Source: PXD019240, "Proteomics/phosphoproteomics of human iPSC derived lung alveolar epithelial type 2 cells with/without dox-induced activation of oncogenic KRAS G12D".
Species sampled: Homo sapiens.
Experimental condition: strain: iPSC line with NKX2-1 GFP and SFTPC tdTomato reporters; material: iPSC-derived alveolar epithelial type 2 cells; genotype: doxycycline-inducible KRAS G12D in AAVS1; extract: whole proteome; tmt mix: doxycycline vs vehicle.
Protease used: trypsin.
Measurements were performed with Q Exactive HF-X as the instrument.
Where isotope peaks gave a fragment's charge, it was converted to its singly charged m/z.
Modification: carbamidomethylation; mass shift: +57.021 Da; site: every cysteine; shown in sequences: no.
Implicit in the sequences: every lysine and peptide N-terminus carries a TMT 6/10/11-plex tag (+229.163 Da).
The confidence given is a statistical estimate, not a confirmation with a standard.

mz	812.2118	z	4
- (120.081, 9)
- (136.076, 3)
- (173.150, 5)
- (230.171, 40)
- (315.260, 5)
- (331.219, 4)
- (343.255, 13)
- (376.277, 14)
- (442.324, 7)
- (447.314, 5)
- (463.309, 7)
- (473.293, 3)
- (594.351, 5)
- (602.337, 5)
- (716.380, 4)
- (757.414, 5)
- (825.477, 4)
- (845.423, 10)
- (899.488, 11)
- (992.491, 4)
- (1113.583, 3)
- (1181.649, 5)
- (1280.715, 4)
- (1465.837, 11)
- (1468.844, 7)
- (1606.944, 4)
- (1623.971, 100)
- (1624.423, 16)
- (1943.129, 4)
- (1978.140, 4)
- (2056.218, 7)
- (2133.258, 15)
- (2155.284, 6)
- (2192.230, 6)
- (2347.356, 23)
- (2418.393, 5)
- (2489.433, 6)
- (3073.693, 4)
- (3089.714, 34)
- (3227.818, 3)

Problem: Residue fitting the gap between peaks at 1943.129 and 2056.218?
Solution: The gap equals 113.089 and corresponds to leucine or isoleucine (L/I), which has a residue mass of 113.084.

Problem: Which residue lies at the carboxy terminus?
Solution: Lysine (K)

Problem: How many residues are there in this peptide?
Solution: 21 residues.

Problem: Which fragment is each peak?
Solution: F immonium 120.081, Y immonium 136.076, whole tag 230.171, b1 331.219, y1 376.277, y2 463.309, b3 473.293, y3 594.351, b4 602.337, b5 716.380, y4 757.414, b6 845.423, y6 899.488, b7 992.491, y8 1113.583, y11 1943.129, y12 2056.218, b13 2133.258, y13 2155.284, b15 2347.356, b16 2418.393, b17 2489.433

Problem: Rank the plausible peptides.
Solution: TAAENEFVVLKKDVDAAYMSK, 99%

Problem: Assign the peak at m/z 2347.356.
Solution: m/z 2347.356 is b15: the first 15 residues (TAAENEFVVLKKDVD), charge 1+.